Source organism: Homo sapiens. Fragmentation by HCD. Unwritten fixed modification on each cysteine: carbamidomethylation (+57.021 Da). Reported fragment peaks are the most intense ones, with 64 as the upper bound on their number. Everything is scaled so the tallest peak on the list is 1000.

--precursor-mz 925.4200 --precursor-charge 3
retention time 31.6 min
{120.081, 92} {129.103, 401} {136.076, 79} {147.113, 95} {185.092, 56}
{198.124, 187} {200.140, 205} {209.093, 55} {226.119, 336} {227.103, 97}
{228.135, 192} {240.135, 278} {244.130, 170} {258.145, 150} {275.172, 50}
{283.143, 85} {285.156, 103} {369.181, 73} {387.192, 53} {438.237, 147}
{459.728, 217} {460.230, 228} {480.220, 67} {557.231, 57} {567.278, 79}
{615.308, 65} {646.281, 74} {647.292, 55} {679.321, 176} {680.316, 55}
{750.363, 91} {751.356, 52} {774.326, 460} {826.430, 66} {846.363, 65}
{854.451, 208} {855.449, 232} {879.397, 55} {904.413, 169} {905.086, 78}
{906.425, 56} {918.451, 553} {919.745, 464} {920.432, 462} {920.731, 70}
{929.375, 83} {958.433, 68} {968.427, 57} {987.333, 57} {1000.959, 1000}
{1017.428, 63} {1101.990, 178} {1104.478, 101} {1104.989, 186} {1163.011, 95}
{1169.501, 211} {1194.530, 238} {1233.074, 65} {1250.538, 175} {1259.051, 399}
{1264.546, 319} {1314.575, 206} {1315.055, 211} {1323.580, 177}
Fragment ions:
m/z 147.113: y1
m/z 275.172: y2
m/z 438.237: y3
m/z 567.278: y4
m/z 1000.959: y17^2+
m/z 1101.990: y19^2+
m/z 1194.530: y22^2+
m/z 1259.051: y23^2+
m/z 1323.580: y24^2+
m/z 258.145: b2
m/z 387.192: b3
m/z 774.326: b8
m/z 958.433: b19^2+
m/z 1104.478: b21^2+
m/z 1250.538: b23^2+
m/z 1314.575: b24^2+
m/z 129.103: y1-18
m/z 1315.055: y24-17^2+
m/z 240.135: b2-18
m/z 369.181: b3-18
m/z 185.092: b3-18^2+
m/z 919.745: prec-17^3+
m/z 136.076: Imm-Y
m/z 1104.989: b21^2+ M+1
Proposed peptides:
1) KEEGGASDPAAAQGMTREEYEEYQK (0.90)
PTMs: none; Calculated mass: 2773.2137 Da; Error: +8.8 ppm; Bonds covered: 10 of 24; Source protein: Complexin-4 (CPLX4, Q7Z7G2); Taxon: Homo sapiens; Neutral mass: 2773.238 Da; Order not shown by the fragments: G4-A6, S7-D8, P9-E19, Y20-E21